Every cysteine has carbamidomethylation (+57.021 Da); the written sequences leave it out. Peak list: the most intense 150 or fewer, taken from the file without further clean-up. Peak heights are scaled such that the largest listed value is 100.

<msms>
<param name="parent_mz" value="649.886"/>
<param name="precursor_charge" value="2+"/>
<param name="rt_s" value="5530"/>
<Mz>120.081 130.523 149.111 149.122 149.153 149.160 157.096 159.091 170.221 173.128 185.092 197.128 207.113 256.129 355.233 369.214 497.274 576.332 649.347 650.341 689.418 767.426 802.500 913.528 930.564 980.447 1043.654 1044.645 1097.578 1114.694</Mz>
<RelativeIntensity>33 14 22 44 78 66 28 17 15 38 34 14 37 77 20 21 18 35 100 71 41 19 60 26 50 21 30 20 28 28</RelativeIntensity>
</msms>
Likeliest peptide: SPALQILLTNTK
Posterior probability: 0.99
Mods: none; Molecular formula: C58H103N15O18; Calculated mass: 1297.7606 Da; Bonds covered: 6 of 11; Species: Homo sapiens; Measured neutral mass: 1297.757 Da; Residues the ladder does not order: S1-P2, L8-K12
Fragment annotation:
y5	576.33
y6 +L	689.42
y7 +I	802.50
y8 +Q	930.56
y9 +L	1043.65
y10 +A	1114.69
b2 +SP	185.09
b3 +A	256.13
b4 +L	369.21
b5 +Q	497.27
y8-NH3	913.53
a2	157.10
LQI internal	355.23

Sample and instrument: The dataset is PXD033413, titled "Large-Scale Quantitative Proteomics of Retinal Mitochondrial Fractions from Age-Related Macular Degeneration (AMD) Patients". The sample was obtained from Homo sapiens. Experimental condition: material: retinal pigment epithelium, organelle-enriched fraction; clinical group: early AMD (Minnesota Grading System stage 2). enzyme=trypsin. Note that the instrument was Orbitrap Fusion Lumos.